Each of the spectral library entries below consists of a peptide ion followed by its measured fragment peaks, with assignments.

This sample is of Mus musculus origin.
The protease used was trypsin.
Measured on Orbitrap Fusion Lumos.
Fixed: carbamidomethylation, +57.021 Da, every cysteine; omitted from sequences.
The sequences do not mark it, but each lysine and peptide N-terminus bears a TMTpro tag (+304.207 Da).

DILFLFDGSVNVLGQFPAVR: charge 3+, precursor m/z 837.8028
<peaks>
MZ 110.071 INT 4
MZ 120.080 INT 44 (imm F)
MZ 136.075 INT 9
MZ 141.102 INT 3 (internal PA-28)
MZ 158.092 INT 3 (y1-17)
MZ 169.097 INT 7 (internal PA)
MZ 175.119 INT 16 (y1)
MZ 181.579 INT 5
MZ 183.149 INT 5
MZ 186.087 INT 4 (internal GQ)
MZ 186.123 INT 6 (internal VN-28)
MZ 197.128 INT 3
MZ 211.144 INT 4
MZ 214.118 INT 8 (internal VN)
MZ 226.118 INT 3
MZ 229.100 INT 6
MZ 230.170 INT 9
MZ 233.164 INT 4 (internal LF-28)
MZ 235.107 INT 3 (internal FD-28)
MZ 243.097 INT 4
MZ 261.159 INT 4 (internal LF)
MZ 263.102 INT 6 (internal FD)
MZ 268.165 INT 5 (internal PAV)
MZ 305.214 INT 6 (cleaved tag)
MZ 316.165 INT 3 (internal FPA)
MZ 320.123 INT 3 (internal FDG)
MZ 323.224 INT 5
MZ 338.690 INT 4
MZ 376.185 INT 4 (internal LFD)
MZ 389.145 INT 5
MZ 406.160 INT 6
MZ 420.241 INT 24 (b1)
MZ 425.250 INT 10 (y4-17)
MZ 442.276 INT 18 (y4)
MZ 451.319 INT 19
MZ 511.257 INT 4
MZ 519.244 INT 3
MZ 533.324 INT 26 (b2)
MZ 572.317 INT 3 (y5-17)
MZ 589.345 INT 13 (y5)
MZ 646.408 INT 68 (b3)
MZ 664.308 INT 4
MZ 710.402 INT 5
MZ 717.402 INT 4 (y6)
MZ 723.376 INT 9
MZ 735.346 INT 3
MZ 765.481 INT 10 (a4)
MZ 774.424 INT 44 (y7)
MZ 793.476 INT 100 (b4)
MZ 806.383 INT 3
MZ 823.487 INT 3
MZ 847.480 INT 3
MZ 877.419 INT 4
MZ 878.567 INT 4 (a5)
MZ 887.507 INT 47 (y8)
MZ 906.559 INT 56 (b5)
MZ 986.575 INT 11 (y9)
MZ 1053.627 INT 7 (b6)
MZ 1084.601 INT 5
MZ 1100.617 INT 33 (y10)
MZ 1168.652 INT 9 (b7)
MZ 1199.684 INT 6 (y11)
MZ 1294.694 INT 12 (b9-18)
MZ 1343.739 INT 7 (y13)
</peaks>
Certainty: 0.99

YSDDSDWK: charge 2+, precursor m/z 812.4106
<peaks>
MZ 110.071 INT 65
MZ 120.080 INT 10
MZ 136.075 INT 30 (imm Y)
MZ 143.081 INT 8
MZ 155.081 INT 9
MZ 158.092 INT 9
MZ 159.091 INT 11 (imm W)
MZ 171.076 INT 22
MZ 173.149 INT 12
MZ 175.119 INT 25
MZ 181.579 INT 8
MZ 203.066 INT 8
MZ 221.128 INT 9
MZ 222.157 INT 8
MZ 226.118 INT 8
MZ 230.170 INT 100
MZ 230.178 INT 7
MZ 232.176 INT 15
MZ 248.193 INT 10
MZ 272.171 INT 7
MZ 299.132 INT 8
MZ 305.214 INT 82 (cleaved tag)
MZ 318.093 INT 9 (internal SDD)
MZ 318.144 INT 9
MZ 319.193 INT 11
MZ 323.225 INT 26
MZ 328.113 INT 7
MZ 345.708 INT 9
MZ 376.287 INT 7
MZ 388.287 INT 21
MZ 404.282 INT 15
MZ 425.213 INT 12
MZ 427.254 INT 10
MZ 428.257 INT 63
MZ 440.282 INT 32 (a1)
MZ 442.239 INT 12
MZ 442.272 INT 9
MZ 451.319 INT 90 (y1)
MZ 456.252 INT 15
MZ 465.300 INT 8
MZ 468.277 INT 52 (b1)
MZ 503.285 INT 8
MZ 512.198 INT 8
MZ 527.313 INT 7 (a2)
MZ 548.372 INT 7
MZ 555.310 INT 14 (b2)
MZ 637.399 INT 81 (y2)
MZ 670.336 INT 37 (b3)
MZ 752.427 INT 10 (y3)
MZ 759.376 INT 16
MZ 785.362 INT 54 (b4)
MZ 839.457 INT 19 (y4)
MZ 872.394 INT 9 (b5)
MZ 954.483 INT 12 (y5)
MZ 958.472 INT 22
MZ 987.421 INT 85 (b6)
MZ 1145.505 INT 14 (a7)
MZ 1156.543 INT 9 (y7)
MZ 1169.544 INT 11
MZ 1173.496 INT 12 (b7)
MZ 1241.624 INT 25
MZ 1319.608 INT 9
MZ 1394.643 INT 7
MZ 1466.684 INT 80
</peaks>
Certainty: 0.99

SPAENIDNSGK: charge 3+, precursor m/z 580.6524
<peaks>
MZ 110.071 INT 5
MZ 115.086 INT 1
MZ 136.075 INT 3
MZ 140.082 INT 1
MZ 158.092 INT 1
MZ 175.119 INT 5
MZ 212.139 INT 1
MZ 226.082 INT 1
MZ 230.170 INT 6
MZ 231.155 INT 1
MZ 232.176 INT 1
MZ 244.092 INT 1
MZ 255.145 INT 14
MZ 272.171 INT 7
MZ 298.139 INT 2
MZ 299.171 INT 1
MZ 305.214 INT 6 (cleaved tag)
MZ 323.225 INT 2
MZ 348.256 INT 1
MZ 374.236 INT 2
MZ 376.251 INT 5
MZ 388.288 INT 3
MZ 392.246 INT 11 (b1)
MZ 442.276 INT 3
MZ 449.306 INT 1
MZ 451.319 INT 8 (y1)
MZ 475.319 INT 4
MZ 491.278 INT 2
MZ 508.341 INT 7 (y2)
MZ 520.343 INT 1
MZ 522.357 INT 2
MZ 532.341 INT 2 (a3)
MZ 552.326 INT 3
MZ 553.307 INT 1
MZ 554.312 INT 3
MZ 560.337 INT 10 (b3)
MZ 570.335 INT 16
MZ 571.338 INT 21
MZ 590.346 INT 13
MZ 595.373 INT 2 (y3)
MZ 605.320 INT 1
MZ 661.383 INT 2 (a4)
MZ 673.383 INT 1
MZ 689.378 INT 10 (b4)
MZ 691.391 INT 3
MZ 705.395 INT 1
MZ 709.415 INT 2 (y4)
MZ 718.404 INT 2
MZ 775.426 INT 5
MZ 776.428 INT 7
MZ 803.420 INT 9 (b5)
MZ 807.416 INT 1 (y5-17)
MZ 824.443 INT 2 (y5)
MZ 861.518 INT 2
MZ 889.511 INT 2
MZ 931.513 INT 3
MZ 983.517 INT 3
MZ 985.525 INT 2
MZ 986.527 INT 6
MZ 988.533 INT 4
MZ 1004.554 INT 100
MZ 1031.543 INT 7
MZ 1082.534 INT 1
MZ 1160.677 INT 25
</peaks>
Certainty: 0.99

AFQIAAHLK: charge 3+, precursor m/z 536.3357
<peaks>
MZ 110.071 INT 41 (imm H)
MZ 120.080 INT 17 (imm F)
MZ 136.075 INT 3
MZ 181.108 INT 4 (internal AH-28)
MZ 192.076 INT 2
MZ 209.103 INT 7 (internal AH)
MZ 223.155 INT 6 (internal HL-28)
MZ 230.170 INT 11
MZ 232.176 INT 2
MZ 251.149 INT 6 (internal HL)
MZ 276.134 INT 5 (internal FQ)
MZ 280.140 INT 4 (internal AAH)
MZ 305.214 INT 12 (cleaved tag)
MZ 322.187 INT 2 (internal AHL)
MZ 323.224 INT 4
MZ 348.256 INT 3 (a1)
MZ 376.251 INT 29 (b1)
MZ 388.287 INT 5
MZ 393.224 INT 2 (internal IAAH)
MZ 409.283 INT 4
MZ 418.298 INT 2
MZ 420.241 INT 2
MZ 434.257 INT 2
MZ 451.319 INT 73 (y1)
MZ 452.282 INT 5
MZ 495.325 INT 4 (a2)
MZ 522.356 INT 6
MZ 523.319 INT 35 (b2)
MZ 533.325 INT 3
MZ 538.351 INT 3
MZ 540.346 INT 14
MZ 545.340 INT 2
MZ 546.343 INT 5
MZ 548.372 INT 2
MZ 564.403 INT 55 (y2)
MZ 598.387 INT 4
MZ 599.351 INT 7
MZ 606.304 INT 2
MZ 616.374 INT 3 (y8^2)
MZ 623.382 INT 9 (a3)
MZ 651.378 INT 100 (b3)
MZ 670.388 INT 8
MZ 701.462 INT 35 (y3)
MZ 736.466 INT 6 (a4)
MZ 764.461 INT 35 (b4)
MZ 772.498 INT 11 (y4)
MZ 792.369 INT 5
MZ 799.430 INT 7
MZ 807.502 INT 2 (a5)
MZ 835.498 INT 40 (b5)
MZ 843.535 INT 12 (y5)
MZ 863.404 INT 2
MZ 878.540 INT 3 (a6)
MZ 906.535 INT 35 (b6)
MZ 956.619 INT 4 (y6)
MZ 1015.600 INT 4 (a7)
MZ 1043.594 INT 6 (b7)
MZ 1292.737 INT 7
MZ 1297.751 INT 8
MZ 1377.827 INT 2
MZ 1432.845 INT 2
MZ 1449.864 INT 11
MZ 1452.872 INT 6
MZ 1606.991 INT 7 (p)
</peaks>
Certainty: 0.99